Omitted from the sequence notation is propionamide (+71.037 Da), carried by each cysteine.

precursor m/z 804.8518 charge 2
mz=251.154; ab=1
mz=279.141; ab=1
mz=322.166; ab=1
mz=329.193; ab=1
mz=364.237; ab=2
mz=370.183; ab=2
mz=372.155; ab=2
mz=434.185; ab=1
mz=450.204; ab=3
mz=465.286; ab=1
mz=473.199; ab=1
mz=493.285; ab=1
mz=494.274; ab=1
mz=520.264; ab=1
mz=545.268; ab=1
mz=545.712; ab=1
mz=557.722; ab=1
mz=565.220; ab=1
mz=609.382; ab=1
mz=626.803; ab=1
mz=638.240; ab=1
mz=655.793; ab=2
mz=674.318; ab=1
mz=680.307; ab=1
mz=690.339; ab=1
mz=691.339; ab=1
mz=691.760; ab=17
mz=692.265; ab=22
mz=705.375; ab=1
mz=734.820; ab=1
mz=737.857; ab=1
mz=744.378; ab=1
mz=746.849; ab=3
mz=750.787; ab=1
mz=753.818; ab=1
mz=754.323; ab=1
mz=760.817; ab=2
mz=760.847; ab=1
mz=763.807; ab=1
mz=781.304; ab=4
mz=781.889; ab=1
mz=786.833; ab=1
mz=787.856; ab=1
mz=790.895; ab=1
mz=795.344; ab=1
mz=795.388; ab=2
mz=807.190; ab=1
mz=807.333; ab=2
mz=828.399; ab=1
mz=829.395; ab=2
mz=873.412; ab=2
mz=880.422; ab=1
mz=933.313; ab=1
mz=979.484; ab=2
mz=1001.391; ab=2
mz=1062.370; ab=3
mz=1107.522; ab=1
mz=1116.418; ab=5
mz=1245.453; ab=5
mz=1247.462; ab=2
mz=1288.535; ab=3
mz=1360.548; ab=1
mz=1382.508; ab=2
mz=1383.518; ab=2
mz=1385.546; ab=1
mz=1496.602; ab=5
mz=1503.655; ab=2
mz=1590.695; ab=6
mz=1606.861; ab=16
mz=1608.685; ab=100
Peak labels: 450.204 y3+, 565.220 y4+, 781.304 y6+, 1001.391 y8+, 1116.418 y9+, 1245.453 y10+, 1382.508 y11+, 691.760 y11++, 364.237 b3+, 493.285 b4+, 828.399 b7+, 1288.535 b11+, 465.286 a4+, 1608.685 precursor+, 692.265 y11++ isotope, 1383.518 y11+ isotope
Best candidate: IIHEDGYSEDECK
Assignment confidence: 0.99
Modifications: only the fixed ones; Elemental formula: C67H101N17O27S; Monoisotopic mass: 1607.6774 Da; Error: +7.3 ppm; Bonds covered: 8 of 12; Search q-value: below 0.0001; Taxon: Homo sapiens

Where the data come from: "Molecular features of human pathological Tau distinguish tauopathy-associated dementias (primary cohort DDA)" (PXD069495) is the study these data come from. The sample was prepared from Homo sapiens. Experimental condition: material: cerebral cortex; clinical group: chronic traumatic encephalopathy; extract: sarkosyl-insoluble fraction. Proteolysis was carried out with trypsin. The mass spectrometer was timsTOF Pro.